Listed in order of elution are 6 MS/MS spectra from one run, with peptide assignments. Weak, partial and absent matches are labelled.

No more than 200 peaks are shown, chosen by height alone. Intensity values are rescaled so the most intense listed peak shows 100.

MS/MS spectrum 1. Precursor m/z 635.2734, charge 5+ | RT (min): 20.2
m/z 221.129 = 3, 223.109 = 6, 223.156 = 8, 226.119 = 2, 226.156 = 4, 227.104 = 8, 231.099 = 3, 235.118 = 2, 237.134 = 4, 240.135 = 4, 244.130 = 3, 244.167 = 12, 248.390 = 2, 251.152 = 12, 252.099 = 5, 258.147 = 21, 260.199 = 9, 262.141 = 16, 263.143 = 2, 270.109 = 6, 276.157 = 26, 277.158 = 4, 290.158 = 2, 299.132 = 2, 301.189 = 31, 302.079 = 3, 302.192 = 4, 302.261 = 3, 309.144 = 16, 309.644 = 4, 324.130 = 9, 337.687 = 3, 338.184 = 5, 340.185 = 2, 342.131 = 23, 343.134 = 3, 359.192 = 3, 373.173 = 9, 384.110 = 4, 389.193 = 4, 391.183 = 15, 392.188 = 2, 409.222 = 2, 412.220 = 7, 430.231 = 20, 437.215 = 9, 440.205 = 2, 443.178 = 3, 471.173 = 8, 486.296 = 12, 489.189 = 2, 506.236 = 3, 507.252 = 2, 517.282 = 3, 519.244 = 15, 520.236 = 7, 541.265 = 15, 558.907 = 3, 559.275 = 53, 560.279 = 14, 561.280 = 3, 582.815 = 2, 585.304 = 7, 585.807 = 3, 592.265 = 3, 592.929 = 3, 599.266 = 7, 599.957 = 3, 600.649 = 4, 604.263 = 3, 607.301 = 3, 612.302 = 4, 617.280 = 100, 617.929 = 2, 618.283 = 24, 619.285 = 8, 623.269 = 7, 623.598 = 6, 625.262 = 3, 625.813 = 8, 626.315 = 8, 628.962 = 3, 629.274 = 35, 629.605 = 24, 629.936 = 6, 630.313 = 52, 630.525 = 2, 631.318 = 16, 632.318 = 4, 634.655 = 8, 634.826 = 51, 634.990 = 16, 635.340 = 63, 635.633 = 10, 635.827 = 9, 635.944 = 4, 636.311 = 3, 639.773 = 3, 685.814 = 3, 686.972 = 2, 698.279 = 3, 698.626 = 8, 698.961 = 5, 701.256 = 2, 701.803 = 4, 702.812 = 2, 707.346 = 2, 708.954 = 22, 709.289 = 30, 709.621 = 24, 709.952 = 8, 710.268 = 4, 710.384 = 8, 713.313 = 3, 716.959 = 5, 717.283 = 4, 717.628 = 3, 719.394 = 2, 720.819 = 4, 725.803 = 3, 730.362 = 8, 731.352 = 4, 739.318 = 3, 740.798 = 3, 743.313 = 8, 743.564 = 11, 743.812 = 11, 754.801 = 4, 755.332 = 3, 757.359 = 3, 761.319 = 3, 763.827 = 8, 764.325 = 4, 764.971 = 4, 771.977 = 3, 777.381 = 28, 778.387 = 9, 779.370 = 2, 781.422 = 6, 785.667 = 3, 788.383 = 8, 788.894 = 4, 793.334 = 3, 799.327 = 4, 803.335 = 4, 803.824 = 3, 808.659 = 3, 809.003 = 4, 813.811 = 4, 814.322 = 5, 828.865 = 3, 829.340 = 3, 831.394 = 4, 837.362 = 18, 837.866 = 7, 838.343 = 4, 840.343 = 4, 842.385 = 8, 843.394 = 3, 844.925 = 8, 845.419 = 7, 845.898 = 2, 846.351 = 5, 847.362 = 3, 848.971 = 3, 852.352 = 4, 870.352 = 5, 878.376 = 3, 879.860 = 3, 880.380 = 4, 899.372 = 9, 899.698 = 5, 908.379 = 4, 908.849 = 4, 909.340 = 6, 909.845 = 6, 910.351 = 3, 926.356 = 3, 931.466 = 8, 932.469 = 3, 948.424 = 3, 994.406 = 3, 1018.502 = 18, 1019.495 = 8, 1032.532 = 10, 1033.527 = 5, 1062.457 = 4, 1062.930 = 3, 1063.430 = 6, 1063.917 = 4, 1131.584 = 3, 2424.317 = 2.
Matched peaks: no assignments
Proposed peptides: none found

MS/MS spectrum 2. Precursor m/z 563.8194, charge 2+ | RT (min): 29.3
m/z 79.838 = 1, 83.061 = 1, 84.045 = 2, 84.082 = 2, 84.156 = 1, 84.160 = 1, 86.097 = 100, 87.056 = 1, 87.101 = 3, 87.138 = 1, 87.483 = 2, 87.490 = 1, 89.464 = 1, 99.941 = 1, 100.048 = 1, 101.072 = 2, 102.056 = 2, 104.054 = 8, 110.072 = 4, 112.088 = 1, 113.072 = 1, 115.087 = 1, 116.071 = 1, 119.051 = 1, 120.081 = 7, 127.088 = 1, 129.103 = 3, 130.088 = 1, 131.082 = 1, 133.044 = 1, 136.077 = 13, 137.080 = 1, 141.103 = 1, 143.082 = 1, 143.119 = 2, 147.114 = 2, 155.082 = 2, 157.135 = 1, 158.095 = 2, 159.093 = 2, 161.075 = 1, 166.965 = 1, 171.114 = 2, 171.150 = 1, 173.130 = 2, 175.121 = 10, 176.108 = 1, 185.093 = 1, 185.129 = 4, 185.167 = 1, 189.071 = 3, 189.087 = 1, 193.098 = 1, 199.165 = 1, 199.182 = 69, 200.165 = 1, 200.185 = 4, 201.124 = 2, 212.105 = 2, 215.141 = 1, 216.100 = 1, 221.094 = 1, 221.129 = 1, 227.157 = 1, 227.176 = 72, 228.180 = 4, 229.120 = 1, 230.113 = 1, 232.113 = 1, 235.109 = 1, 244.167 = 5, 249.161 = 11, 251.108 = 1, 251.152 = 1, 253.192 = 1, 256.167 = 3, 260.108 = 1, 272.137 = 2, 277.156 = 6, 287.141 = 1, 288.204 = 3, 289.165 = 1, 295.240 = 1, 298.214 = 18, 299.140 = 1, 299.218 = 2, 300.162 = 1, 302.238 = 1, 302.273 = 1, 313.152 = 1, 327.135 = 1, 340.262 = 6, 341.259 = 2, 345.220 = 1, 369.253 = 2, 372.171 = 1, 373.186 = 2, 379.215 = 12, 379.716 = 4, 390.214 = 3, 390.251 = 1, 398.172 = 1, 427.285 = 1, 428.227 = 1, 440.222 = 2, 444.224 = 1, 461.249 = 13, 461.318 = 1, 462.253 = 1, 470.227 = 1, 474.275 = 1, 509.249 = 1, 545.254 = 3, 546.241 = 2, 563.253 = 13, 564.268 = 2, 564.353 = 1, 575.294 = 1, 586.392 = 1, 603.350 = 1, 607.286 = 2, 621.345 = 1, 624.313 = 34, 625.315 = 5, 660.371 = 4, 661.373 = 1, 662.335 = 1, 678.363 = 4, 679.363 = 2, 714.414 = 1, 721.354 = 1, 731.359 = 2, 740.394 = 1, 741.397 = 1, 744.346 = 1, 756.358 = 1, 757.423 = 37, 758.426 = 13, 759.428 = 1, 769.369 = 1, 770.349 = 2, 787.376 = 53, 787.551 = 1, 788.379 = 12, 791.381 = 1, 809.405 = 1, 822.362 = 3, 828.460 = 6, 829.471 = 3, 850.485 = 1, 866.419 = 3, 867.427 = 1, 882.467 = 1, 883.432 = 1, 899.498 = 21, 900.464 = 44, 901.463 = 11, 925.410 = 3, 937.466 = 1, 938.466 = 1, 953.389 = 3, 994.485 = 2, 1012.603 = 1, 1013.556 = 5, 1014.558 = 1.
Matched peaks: no assignments
Proposed peptides: unassigned
Some peaks fit a peptide that may have been co-isolated: LLAAPGSVELR (2+, m/z 563.34): 175.121: y1; 227.176: b2; 288.204: y2; 298.214: b3; 369.253: b4; 603.350: y5; 660.371: y6; 757.423: y7; 828.460: y8; 899.498: y9

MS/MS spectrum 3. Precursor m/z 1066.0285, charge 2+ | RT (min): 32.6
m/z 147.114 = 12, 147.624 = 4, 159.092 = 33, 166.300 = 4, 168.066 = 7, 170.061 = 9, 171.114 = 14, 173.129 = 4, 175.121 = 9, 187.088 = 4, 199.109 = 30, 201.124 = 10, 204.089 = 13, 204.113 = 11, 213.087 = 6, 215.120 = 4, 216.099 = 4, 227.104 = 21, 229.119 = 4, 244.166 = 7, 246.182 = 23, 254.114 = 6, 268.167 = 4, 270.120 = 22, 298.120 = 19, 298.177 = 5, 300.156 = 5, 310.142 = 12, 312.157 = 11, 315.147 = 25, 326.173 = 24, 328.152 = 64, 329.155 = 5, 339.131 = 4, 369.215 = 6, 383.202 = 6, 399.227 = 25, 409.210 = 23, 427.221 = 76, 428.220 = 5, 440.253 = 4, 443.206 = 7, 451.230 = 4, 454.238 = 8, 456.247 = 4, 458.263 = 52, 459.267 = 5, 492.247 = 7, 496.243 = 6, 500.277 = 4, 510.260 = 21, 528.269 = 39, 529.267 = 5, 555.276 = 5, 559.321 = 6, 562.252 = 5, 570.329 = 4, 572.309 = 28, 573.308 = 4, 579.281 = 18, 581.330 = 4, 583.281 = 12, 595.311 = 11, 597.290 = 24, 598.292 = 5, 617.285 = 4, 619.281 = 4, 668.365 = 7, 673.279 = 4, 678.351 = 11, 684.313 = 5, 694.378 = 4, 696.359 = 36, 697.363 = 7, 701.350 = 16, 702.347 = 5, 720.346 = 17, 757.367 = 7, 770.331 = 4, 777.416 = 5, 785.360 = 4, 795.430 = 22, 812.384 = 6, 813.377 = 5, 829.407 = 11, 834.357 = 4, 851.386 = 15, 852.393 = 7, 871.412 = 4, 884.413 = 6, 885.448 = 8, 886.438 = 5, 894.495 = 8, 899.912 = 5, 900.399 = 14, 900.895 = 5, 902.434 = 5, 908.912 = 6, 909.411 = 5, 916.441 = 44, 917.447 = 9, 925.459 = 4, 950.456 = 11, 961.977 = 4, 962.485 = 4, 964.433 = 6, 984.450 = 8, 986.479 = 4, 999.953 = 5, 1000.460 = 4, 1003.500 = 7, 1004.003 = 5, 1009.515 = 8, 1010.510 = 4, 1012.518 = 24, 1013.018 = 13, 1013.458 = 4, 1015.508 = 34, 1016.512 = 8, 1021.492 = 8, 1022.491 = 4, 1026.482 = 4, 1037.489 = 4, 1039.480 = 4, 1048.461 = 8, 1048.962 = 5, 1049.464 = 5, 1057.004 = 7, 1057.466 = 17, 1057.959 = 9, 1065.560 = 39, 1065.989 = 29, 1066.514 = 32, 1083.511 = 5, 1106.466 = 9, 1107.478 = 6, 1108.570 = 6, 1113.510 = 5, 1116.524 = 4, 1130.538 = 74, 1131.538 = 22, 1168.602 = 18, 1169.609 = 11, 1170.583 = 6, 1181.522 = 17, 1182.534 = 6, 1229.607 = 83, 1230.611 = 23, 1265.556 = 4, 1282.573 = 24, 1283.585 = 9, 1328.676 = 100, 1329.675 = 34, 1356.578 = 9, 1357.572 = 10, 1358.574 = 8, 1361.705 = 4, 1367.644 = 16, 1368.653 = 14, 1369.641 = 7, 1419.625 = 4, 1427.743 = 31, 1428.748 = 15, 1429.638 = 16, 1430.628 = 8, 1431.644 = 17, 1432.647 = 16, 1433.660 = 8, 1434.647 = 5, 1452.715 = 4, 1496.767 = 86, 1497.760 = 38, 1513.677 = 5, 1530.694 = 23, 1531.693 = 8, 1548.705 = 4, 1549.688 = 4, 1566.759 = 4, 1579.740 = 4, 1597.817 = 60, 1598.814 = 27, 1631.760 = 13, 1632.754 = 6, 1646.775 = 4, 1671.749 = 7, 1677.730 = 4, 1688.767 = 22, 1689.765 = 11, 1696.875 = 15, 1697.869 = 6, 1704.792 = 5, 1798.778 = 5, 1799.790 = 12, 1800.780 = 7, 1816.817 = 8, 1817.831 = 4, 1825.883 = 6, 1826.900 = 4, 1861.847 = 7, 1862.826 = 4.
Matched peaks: no assignments
Proposed peptides: unassigned

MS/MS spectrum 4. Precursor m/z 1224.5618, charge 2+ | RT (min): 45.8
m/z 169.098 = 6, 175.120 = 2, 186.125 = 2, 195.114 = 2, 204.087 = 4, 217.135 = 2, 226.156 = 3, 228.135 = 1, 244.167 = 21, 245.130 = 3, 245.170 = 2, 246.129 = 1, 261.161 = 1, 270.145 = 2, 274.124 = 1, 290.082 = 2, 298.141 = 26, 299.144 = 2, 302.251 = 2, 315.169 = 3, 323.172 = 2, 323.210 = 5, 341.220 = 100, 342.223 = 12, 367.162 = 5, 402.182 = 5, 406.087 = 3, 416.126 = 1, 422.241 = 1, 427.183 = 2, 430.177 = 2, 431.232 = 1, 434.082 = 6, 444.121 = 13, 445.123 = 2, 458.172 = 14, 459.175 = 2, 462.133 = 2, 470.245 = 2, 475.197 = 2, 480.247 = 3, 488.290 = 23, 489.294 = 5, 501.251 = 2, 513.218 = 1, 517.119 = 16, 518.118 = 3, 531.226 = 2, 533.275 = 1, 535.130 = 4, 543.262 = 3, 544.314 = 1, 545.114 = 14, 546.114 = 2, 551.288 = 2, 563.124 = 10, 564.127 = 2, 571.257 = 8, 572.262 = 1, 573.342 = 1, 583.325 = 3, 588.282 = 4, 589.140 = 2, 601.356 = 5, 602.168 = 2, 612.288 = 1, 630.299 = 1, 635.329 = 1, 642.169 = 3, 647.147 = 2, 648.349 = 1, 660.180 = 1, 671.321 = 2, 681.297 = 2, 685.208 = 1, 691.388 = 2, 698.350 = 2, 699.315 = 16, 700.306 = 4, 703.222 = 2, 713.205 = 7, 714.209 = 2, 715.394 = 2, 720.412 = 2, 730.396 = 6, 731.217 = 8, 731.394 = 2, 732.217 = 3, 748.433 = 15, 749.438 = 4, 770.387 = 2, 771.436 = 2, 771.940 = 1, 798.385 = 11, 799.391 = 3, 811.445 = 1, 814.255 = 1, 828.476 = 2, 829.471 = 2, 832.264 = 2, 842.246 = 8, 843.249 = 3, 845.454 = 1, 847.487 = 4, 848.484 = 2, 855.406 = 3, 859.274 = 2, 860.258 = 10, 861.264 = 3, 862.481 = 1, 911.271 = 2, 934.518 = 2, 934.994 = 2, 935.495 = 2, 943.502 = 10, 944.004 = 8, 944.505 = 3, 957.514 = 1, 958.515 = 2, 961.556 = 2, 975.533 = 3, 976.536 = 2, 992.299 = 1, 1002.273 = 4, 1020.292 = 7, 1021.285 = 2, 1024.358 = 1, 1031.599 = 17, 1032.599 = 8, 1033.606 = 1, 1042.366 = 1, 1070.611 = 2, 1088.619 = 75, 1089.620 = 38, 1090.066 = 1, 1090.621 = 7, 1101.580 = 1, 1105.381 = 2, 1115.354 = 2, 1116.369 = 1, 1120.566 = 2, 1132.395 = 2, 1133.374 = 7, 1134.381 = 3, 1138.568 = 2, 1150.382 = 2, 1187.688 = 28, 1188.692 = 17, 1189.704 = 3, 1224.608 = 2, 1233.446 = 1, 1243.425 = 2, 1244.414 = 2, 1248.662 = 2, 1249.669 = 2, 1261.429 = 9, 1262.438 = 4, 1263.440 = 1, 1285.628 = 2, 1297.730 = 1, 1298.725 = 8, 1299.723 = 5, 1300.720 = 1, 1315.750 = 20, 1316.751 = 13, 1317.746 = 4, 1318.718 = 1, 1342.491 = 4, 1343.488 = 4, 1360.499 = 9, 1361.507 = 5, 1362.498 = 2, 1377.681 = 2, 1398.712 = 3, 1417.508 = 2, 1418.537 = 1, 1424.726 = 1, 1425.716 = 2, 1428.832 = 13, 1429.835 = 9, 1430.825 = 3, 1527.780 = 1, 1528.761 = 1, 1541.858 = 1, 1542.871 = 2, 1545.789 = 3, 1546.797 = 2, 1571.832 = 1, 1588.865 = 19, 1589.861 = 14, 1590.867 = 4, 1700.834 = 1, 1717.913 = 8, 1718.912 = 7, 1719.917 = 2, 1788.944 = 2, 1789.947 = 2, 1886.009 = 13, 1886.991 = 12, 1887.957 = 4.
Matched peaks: no assignments
Proposed peptides: none found

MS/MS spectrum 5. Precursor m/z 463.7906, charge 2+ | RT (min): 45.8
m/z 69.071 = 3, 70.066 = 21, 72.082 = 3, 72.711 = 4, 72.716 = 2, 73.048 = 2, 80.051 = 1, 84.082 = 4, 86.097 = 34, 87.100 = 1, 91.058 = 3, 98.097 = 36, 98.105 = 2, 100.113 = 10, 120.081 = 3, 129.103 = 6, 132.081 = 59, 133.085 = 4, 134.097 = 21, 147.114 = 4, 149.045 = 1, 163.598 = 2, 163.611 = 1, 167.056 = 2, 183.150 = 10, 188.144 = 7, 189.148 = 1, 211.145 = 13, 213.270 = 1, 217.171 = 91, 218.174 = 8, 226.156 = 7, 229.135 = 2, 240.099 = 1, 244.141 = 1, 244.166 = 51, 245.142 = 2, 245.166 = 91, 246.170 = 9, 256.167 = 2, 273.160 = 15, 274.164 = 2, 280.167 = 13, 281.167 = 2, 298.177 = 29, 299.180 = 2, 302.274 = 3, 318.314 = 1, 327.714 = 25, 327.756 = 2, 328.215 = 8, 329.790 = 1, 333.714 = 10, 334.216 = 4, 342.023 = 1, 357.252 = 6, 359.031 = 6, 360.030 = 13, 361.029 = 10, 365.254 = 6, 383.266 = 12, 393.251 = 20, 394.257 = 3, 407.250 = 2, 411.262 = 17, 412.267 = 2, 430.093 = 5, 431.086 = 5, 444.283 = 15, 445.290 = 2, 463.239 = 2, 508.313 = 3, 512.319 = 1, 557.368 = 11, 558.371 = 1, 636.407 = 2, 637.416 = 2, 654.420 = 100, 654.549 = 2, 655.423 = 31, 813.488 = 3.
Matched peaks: no assignments
Proposed peptides: no confident match

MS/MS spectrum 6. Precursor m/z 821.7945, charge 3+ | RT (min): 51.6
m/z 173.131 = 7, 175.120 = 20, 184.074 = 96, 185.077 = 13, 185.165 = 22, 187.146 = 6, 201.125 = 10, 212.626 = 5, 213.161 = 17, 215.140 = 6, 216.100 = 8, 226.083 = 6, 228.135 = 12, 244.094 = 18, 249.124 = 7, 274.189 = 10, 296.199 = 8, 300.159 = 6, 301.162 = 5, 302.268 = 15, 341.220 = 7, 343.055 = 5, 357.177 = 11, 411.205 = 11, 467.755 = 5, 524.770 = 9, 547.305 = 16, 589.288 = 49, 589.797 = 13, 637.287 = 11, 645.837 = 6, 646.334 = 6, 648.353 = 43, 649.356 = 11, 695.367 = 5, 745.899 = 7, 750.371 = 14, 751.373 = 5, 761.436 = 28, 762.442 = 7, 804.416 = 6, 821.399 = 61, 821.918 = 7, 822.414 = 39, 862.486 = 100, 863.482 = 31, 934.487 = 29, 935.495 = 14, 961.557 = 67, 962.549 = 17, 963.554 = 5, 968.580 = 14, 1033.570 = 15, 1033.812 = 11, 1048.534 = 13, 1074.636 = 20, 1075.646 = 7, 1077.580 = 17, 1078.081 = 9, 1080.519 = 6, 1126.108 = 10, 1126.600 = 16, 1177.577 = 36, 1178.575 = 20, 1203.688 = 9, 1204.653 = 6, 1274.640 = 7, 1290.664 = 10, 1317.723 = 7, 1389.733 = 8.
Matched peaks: no assignments
Proposed peptides: no reliable match

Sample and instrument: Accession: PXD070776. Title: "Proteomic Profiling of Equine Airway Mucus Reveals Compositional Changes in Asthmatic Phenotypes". Derived from Equus caballus. The enzyme used for digestion was trypsin. Data were collected with HCD fragmentation on Q Exactive HF.